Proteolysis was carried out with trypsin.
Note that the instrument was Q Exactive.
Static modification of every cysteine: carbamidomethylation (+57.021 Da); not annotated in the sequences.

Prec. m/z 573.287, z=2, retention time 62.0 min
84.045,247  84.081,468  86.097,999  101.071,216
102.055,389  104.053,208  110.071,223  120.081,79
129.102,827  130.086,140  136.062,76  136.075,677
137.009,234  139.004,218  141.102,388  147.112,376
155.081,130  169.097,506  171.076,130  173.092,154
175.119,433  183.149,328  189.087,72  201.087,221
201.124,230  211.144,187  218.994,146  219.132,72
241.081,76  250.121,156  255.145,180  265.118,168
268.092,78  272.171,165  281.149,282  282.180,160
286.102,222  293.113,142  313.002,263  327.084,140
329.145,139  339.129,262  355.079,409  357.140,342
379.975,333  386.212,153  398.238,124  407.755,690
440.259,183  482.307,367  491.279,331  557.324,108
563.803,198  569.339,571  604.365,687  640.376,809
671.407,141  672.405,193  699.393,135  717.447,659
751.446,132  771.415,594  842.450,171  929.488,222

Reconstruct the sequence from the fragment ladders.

Taking the precursor at m/z 573.287 with its charge of 2+, we get a neutral mass of 1144.559 Da.

y fragments, read from the C-terminus, starting with one water and one proton (19.018):
y1 175.119: +156.101 = R
y2 272.171: +97.052 = P
y4 482.307: +210.136 = a gap that may be L/I + P (this step gives no order)
y5 569.339: +87.032 = S
y6 640.376: +71.037 = A
y7 771.415: +131.039 = M
y8 842.450: +71.035 = A
y9 929.488: +87.038 = S
What is left from the last y ion to MH+: 216.08 = a gap that may be D + T, or E + S (this step gives no order)

Putting the steps together: [216.08]SAMAS[210.136]PR. This is not a full sequence.

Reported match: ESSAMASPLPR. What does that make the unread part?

216.08 Da is ES, whose residues add up to 216.075.
210.136 Da is PL, whose residues add up to 210.137.
Total: 1144.555 Da calculated, 1144.559 Da from the precursor.

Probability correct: 99%
Assignments:
ion	m/z
Imm-L/I	86.097
y6	640.376
y7	771.415
y5	569.339
y1	175.119
a1	102.055
y4	482.307
b4-H2O	357.140
Imm-E-H2O	84.045
b3-H2O	286.102
y9	929.488
Imm-M	104.053
y2-NH3	255.145
y8	842.450
y2	272.171
y7²⁺	386.212
a2	189.087